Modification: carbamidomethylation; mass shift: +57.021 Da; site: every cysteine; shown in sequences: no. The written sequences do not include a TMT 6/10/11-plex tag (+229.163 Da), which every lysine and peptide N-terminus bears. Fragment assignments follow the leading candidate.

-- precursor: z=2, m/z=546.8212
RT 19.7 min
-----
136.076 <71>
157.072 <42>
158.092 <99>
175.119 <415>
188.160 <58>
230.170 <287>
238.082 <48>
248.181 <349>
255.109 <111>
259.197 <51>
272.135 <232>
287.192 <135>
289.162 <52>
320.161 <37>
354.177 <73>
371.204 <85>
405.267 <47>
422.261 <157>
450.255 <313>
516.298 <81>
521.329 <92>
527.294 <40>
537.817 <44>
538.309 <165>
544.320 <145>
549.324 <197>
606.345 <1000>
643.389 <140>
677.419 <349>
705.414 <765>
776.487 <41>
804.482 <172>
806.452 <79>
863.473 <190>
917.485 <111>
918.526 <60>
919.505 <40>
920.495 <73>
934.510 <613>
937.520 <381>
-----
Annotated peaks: 175.12: y(1) | 289.16: y(2) | 544.32: y(5) | 643.39: y(6) | 806.45: y(7) | 287.19: b(1) | 450.26: b(2) | 549.32: b(3) | 606.35: b(4) | 705.41: b(5) | 804.48: b(6) | 918.53: b(7) | 158.09: y(1)-NH3 | 272.14: y(2)-NH3 | 371.20: y(3)-NH3 | 527.29: y(5)-NH3 | 259.20: a(1) | 422.26: a(2) | 521.33: a(3) | 677.42: a(5) | 776.49: a(6) | 537.82: parent-H2O²⁺ | 538.31: parent-NH3²⁺ | 320.16: internal YVG | 136.08: imm(Y) | 230.17: intact tag
Ranking:
1) GYVGVVNR 0.99
Mods: only the fixed ones | Formula: C46[13C]4H82N13[15N]O13 | Precursor mass error: -1.1 ppm | Cleavages seen: 7 of 7 | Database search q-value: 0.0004 | Species: Rattus norvegicus | Measured neutral mass: 1091.628 Da | Order not shown by the fragments: none

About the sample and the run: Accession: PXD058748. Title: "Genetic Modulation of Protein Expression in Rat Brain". This sample is of Rattus norvegicus origin. Sample conditions: material: whole brain. The digest was prepared with trypsin. Acquisition: HCD on Orbitrap Fusion.